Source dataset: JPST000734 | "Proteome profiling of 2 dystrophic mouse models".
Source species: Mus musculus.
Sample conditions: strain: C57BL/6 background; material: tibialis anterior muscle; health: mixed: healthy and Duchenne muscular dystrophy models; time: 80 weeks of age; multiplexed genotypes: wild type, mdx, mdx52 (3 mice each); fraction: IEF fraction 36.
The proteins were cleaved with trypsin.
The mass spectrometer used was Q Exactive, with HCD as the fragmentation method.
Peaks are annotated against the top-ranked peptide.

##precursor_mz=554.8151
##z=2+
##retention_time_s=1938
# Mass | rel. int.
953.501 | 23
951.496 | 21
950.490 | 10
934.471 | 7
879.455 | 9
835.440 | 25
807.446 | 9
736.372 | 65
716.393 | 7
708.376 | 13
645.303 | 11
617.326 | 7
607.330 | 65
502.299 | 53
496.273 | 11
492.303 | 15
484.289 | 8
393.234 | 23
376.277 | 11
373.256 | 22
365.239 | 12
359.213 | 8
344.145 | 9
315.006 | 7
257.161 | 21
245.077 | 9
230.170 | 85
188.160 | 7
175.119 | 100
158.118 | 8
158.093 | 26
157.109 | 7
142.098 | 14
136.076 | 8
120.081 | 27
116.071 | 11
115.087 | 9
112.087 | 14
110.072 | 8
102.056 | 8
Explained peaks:
m/z 102.056: immonium E
m/z 112.087: immonium R-NH3
m/z 136.076: immonium Y
m/z 157.109: y1-H2O
m/z 158.093: y1-NH3
m/z 175.119: y1
m/z 230.170: cleaved tag
m/z 245.077: DE internal
m/z 257.161: y2-NH3
m/z 344.145: VDE internal
m/z 365.239: a1
m/z 373.256: y3
m/z 393.234: b1
m/z 484.289: y4-H2O
m/z 492.303: b2
m/z 502.299: y4
m/z 607.330: b3
m/z 617.326: y5
m/z 708.376: a4
m/z 716.393: y6
m/z 736.372: b4
m/z 807.446: a5
m/z 835.440: b5
Best match: (+229.16)-YVDEVVR
Reliability: 99%
Elemental formula: C47[13C]4H82N11[15N]O15 | Error: +2.6 ppm | Source protein: Choline-phosphate cytidylyltransferase A (Pcyt1a, P49586) | Order not shown by the fragments: none